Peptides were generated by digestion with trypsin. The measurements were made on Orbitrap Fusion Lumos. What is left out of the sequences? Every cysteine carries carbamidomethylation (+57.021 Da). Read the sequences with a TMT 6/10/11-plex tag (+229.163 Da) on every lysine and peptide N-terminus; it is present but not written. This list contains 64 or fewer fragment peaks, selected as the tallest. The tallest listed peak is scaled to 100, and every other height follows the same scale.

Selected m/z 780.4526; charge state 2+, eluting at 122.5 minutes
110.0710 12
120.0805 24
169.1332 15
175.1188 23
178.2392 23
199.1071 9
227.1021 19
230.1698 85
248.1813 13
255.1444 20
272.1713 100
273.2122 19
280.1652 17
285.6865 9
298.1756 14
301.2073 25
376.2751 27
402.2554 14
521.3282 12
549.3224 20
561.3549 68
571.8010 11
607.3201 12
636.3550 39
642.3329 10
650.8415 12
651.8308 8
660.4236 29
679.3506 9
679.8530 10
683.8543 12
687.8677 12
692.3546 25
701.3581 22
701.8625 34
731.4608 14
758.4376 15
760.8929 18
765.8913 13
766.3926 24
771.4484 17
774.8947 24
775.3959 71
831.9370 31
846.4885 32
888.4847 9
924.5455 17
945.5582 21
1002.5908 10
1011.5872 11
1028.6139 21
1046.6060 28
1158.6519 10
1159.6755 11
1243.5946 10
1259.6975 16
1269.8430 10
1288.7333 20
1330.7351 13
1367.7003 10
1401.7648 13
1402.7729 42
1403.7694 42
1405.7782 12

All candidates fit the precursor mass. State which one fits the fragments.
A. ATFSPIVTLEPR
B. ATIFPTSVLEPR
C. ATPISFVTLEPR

Best fit: A
Matched b and y ions by option: 14 for A, 9 for B and 11 for C.

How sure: high
Fragment assignments: 120.0805 is Imm-F, 175.1188 is y1, 230.1698 is intact tag, 255.1444 is y2-17, 272.1713 is y2, 273.2122 is a1, 280.1652 is SPI-18 internal, 298.1756 is SPI internal, 301.2073 is b1, 402.2554 is b2, 521.3282 is a3, 549.3224 is b3, 636.3550 is b4, 771.4484 is p-18^2, 846.4885 is b6, 924.5455 is y8, 945.5582 is b7, 1011.5872 is y9, 1046.6060 is b8, 1158.6519 is y10, 1259.6975 is y11, 1288.7333 is b10